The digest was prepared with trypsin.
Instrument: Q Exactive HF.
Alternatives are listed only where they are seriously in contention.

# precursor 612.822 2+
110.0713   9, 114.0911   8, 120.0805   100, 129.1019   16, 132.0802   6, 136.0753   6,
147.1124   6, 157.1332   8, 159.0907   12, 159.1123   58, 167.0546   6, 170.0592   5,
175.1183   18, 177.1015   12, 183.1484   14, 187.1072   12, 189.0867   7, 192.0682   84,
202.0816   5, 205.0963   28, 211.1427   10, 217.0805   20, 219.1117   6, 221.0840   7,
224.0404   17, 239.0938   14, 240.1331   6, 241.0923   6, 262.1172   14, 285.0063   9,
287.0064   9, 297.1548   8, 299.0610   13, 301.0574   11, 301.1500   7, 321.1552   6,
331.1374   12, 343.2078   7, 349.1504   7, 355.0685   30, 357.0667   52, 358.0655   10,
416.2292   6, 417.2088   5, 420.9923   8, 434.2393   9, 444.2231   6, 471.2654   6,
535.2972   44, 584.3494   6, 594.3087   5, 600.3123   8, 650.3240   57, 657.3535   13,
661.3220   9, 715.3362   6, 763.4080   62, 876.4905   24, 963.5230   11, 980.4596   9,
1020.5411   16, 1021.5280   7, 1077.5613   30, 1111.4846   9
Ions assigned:
y1 +R: 175.1183
y4 +FNV: 535.2972
y5 +D: 650.3240
y6 +I: 763.4080
y7 +L: 876.4905
y8 +S: 963.5230
y9 +G: 1020.5411
y10 +G: 1077.5613
b2 +FG: 205.0963
b3 +G: 262.1172
b4 +S: 349.1504
b4-H2O: 331.1374
b5-H2O: 444.2231
a2: 177.1015
a4: 321.1552
GGS internal: 202.0816
F immonium: 120.0805
Call: FGGSLIDFNVR, 0.99
Bonds covered: 8 of 10; Order not fixed by the main ion series: F8-V10